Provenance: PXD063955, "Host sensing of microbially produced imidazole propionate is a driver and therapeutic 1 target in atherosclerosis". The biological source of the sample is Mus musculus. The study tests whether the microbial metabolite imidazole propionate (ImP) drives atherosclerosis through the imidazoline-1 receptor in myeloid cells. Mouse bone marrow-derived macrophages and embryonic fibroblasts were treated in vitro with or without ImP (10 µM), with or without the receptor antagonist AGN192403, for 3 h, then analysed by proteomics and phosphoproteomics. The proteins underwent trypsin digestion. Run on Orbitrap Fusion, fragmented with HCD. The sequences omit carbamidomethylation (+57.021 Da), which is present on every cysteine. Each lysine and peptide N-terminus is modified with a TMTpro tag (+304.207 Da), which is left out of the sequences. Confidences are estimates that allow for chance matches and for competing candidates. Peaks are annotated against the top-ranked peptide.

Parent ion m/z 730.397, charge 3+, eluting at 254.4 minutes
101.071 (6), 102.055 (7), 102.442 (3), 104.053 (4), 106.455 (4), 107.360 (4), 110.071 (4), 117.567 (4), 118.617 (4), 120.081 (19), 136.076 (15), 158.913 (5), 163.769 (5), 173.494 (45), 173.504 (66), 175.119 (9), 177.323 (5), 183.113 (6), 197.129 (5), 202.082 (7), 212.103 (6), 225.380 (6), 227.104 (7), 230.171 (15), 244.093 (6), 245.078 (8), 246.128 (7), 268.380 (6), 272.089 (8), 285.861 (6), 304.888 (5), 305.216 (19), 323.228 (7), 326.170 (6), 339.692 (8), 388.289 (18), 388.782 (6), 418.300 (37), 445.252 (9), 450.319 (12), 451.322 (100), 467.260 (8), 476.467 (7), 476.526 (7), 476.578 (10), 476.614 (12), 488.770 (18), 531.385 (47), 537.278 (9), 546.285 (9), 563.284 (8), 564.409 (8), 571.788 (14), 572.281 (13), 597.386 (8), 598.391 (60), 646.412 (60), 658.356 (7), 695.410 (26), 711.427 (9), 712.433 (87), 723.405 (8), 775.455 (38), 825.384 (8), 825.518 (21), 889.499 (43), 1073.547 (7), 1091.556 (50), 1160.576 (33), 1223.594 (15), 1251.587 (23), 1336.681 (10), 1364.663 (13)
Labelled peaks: 451.322 = y(1) +K, 598.391 = y(2) +F, 712.433 = y(3) +N, 825.518 = y(4) +I, 418.300 = b(1) +L, 531.385 = b(2) +L, 646.412 = b(3) +D, 775.455 = b(4) +E, 889.499 = b(5) +N, 1091.556 = b(7) +SD, 1251.587 = b(8) +C, 1364.663 = b(9) +L, 695.410 = y(3)-NH3, 1073.547 = b(7)-H2O, 1223.594 = a(8), 1336.681 = a(9), 202.082 = int NS, 244.093 = int EN, 245.078 = int DE, 102.055 = imm(E), 120.081 = imm(F), 305.216 = tag ion
Ranked matches:
1) LLDENSDCLINFK: confident, 99%
Modified residues: only the fixed ones; Explained intensity: 57%; Bond coverage: 11 of 12; Source protein: TBC1 domain family member 8B (Tbc1d8b, A3KGB4); Location: 868-880; Species: Mus musculus; Neutral mass: 2188.169 Da; Residues whose order the peaks leave open: S6-D7